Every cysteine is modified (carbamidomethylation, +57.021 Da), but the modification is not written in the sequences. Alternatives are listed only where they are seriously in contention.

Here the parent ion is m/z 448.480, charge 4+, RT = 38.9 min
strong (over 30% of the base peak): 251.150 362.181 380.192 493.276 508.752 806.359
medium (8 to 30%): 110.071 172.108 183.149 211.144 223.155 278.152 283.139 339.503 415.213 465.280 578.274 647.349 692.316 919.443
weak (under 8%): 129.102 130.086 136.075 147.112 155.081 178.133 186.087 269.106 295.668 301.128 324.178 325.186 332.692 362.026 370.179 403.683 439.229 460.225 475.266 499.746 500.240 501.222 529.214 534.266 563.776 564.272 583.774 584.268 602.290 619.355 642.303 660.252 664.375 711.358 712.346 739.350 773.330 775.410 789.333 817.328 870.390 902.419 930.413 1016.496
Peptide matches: {"HLELPGQPLNNYHMK": "firm, 99%"}
Chemical formula: C80H123N23O22S
Monoisotopic mass: 1789.8934 Da
Explained intensity: 89%
Residues the ladder does not order: H1-L2
Peak labels: 147.112 is y1+, 278.152 is y2+, 415.213 is y3+, 578.274 is y4+, 692.316 is y5+, 806.359 is y6+, 403.683 is y6++, 919.443 is y7+, 460.225 is y7++, 1016.496 is y8+, 508.752 is y8++, 339.503 is y8+++, 251.150 is b2+, 380.192 is b3+, 493.276 is b4+, 295.668 is b5++, 647.349 is b6+, 324.178 is b6++, 775.410 is b7+, 129.102 is y1-H2O+, 130.086 is y1-NH3+, 789.333 is y6-NH3+, 902.419 is y7-NH3+, 500.240 is y8-NH3++, 564.272 is y9-NH3++, 362.181 is b3-H2O+, 475.266 is b4-H2O+, 223.155 is a2+, 465.280 is a4+, 619.355 is a6+, 155.081 is internal-PG, 183.149 is internal-LP-CO, 186.087 is internal-GQ, 211.144 is internal-LP, 269.106 is internal-HM, 283.139 is internal-PGQ, 301.128 is internal-YH, 325.186 is internal-PLN, 439.229 is internal-PLNN, 529.214 is internal-NNYH, 602.290 is internal-PLNNY, 739.350 is internal-PLNNYH, 110.071 is imm. H, 136.075 is imm. Y

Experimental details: The sample derives from Homo sapiens. Proteolytic enzyme: trypsin. Fragment ions were generated by HCD.